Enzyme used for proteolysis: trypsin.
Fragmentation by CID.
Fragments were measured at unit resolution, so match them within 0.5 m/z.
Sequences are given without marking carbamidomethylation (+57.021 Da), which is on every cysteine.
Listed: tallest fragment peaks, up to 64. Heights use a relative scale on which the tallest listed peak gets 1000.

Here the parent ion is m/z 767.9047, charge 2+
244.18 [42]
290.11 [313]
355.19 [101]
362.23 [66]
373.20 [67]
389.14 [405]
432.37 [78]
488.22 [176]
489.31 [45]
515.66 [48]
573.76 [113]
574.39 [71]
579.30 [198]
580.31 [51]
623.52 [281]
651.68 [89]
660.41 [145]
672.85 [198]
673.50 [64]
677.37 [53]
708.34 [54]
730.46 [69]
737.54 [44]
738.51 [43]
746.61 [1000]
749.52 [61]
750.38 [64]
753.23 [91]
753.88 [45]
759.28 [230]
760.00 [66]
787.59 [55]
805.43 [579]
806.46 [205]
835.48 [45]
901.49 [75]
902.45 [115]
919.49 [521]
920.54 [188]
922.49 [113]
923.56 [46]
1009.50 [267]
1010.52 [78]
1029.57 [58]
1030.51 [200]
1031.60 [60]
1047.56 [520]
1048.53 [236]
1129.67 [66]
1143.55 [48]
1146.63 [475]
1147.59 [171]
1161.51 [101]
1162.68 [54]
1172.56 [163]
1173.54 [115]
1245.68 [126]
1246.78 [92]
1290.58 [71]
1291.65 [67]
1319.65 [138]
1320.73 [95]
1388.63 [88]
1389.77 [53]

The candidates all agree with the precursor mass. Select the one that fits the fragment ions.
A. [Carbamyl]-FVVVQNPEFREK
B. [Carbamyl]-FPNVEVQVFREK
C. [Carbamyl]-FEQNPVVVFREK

[Carbamyl]-FVVVQNPEFREK, choice A.

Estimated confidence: 90%
Fragment ions: y3 at 432.37; y4 at 579.30; y5 at 708.34; y6 at 805.43; y7 at 919.49; y8 at 1047.56; y9 at 1146.63; y9(2+) at 573.76; y10 at 1245.68; y10(2+) at 623.52; y11(2+) at 672.85; b2 at 290.11; b3 at 389.14; b4 at 488.22; b6 at 730.46; b11 at 1388.63; y7-H2O at 901.49; y7-NH3 at 902.45; y8-H2O at 1029.57; y8-NH3 at 1030.51; y9-NH3 at 1129.67; b4 iso1 at 489.31; y4 iso1 at 580.31; y6 iso1 at 806.46; y7 iso1 at 920.54; y8-NH3 iso1 at 1031.60; y8 iso1 at 1048.53; y9 iso1 at 1147.59; y10 iso1 at 1246.78; b11 iso1 at 1389.77